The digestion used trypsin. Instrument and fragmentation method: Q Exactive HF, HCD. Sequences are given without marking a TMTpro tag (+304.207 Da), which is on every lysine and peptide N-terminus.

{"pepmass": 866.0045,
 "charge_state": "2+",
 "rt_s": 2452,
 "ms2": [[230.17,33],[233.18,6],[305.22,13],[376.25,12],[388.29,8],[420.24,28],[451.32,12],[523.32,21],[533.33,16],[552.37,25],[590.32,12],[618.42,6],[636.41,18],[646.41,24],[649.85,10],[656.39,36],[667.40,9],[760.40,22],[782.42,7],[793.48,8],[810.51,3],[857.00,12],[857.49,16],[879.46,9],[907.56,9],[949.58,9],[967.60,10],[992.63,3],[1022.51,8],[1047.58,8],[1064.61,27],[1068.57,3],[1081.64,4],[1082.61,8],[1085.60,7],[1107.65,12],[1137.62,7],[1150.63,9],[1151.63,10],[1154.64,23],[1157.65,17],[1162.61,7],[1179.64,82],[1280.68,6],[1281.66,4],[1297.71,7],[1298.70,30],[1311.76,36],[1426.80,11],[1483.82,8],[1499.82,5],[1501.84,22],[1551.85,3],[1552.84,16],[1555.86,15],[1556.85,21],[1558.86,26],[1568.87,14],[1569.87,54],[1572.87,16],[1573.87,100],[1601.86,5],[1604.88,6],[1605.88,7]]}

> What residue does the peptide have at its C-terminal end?
Lysine, written K.

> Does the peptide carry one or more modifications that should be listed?
No reportable modification.

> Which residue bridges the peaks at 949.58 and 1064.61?
A residue mass of 115.03, that of aspartate (D), matches the observed gap of 115.03.

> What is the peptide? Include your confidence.
DLLFRDDTK
Probability correct: 99%

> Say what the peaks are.
| m/z | ion |
|---|---|
| 305.22 | tag ion |
| 420.24 | b1 |
| 451.32 | y1 |
| 533.33 | b2 |
| 552.37 | y2 |
| 590.32 | b7 2+ |
| 618.42 | a3 |
| 646.41 | b3 |
| 656.39 | y8 2+ |
| 667.40 | y3 |
| 782.42 | y4 |
| 793.48 | b4 |
| 857.00 | precursor-H2O 2+ |
| 857.49 | precursor-NH3 2+ |
| 949.58 | b5 |
| 1047.58 | b6-NH3 |
| 1064.61 | b6 |
| 1068.57 | y6-NH3 |
| 1085.60 | y6 |
| 1162.61 | b7-NH3 |
| 1179.64 | b7 |
| 1280.68 | b8 |
| 1311.76 | y8 |